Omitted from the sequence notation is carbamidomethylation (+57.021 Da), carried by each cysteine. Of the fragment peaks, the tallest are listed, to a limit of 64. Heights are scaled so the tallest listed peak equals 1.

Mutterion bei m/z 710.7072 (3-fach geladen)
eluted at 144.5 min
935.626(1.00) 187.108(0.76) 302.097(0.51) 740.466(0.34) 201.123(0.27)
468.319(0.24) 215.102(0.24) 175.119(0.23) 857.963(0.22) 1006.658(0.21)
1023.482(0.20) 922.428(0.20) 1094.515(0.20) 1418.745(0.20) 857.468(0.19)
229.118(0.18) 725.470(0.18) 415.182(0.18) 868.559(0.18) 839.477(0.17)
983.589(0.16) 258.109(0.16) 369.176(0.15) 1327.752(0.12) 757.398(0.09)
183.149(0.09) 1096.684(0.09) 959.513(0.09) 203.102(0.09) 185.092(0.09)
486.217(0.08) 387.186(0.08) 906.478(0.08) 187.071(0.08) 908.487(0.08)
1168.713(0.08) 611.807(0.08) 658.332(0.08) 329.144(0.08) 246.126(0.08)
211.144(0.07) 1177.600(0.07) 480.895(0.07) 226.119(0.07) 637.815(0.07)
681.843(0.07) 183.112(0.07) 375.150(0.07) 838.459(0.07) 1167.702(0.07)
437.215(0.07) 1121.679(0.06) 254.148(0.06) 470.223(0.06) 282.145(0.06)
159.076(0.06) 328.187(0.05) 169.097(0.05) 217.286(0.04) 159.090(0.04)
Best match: DVTTGDTLCAIDKPIILER (confidence 99%)
PTMs: only the fixed ones | Molecular formula: C91H156N24O32S | Calculated mass: 2129.1038 Da | Intensity explained: 31% | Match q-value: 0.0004 | Taxon: Pseudomonas aeruginosa | Measured neutral mass: 2129.100 Da | Order not fixed by the main ion series: D1-V2, G5-L8, P14-E18
Fragment annotation:
m/z 175.119: y1
m/z 187.108: a2
m/z 215.102: b2
m/z 375.150: internal TTGD
m/z 387.186: internal GDTL
m/z 740.466: y6
m/z 857.468: y15++
m/z 857.963: y15++ isotope
m/z 868.559: y7
m/z 983.589: y8
m/z 1096.684: y9
m/z 1167.702: y10
m/z 1168.713: y10 isotope
m/z 1327.752: y11

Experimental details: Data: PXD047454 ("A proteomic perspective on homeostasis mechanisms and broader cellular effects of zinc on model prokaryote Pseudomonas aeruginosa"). The sample derives from Pseudomonas aeruginosa PAO1. Conditions of this sample: material: cells; medium: M9 minimal medium; time: 16 h (mid-log phase). Digestion: trypsin. Data acquired on Q Exactive.